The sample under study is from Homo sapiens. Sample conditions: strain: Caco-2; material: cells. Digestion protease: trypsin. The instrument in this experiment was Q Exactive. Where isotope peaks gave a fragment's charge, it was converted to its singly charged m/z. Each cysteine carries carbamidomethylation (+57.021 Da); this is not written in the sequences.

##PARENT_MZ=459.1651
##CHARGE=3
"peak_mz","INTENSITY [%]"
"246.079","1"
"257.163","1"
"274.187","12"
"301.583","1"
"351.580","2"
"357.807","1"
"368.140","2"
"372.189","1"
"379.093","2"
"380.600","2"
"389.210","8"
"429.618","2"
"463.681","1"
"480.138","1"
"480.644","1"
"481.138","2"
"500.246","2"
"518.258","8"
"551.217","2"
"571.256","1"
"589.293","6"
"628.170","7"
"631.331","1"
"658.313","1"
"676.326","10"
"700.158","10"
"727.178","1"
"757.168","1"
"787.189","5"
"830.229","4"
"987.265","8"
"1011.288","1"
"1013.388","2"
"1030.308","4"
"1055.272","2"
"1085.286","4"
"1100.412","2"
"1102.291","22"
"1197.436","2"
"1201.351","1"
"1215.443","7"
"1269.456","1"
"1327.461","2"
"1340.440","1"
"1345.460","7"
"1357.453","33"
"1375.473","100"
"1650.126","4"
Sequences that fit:
#1 CDSSPDSAEDVR and a potassium ion in place of a proton (+37.956 Da), position not fixed by the fragments - strong
Peak labels: 1375.473 (precursor+), 1102.291 (b10+), 274.187 (y2+), 700.158 (b6+), 676.326 (y6+), 389.210 (y3+), 518.258 (y4+), 987.265 (b9+), 1215.443 (y11+), 589.293 (y5+), 787.189 (b7+), 1197.436 (y11-H2O+), 1100.412 (y10+), 500.246 (y4-H2O+), 1013.388 (y9+), 463.681 (y8++), 1201.351 (b11+), 658.313 (y6-H2O+), 372.189 (y3-NH3+), 257.163 (y2-NH3+)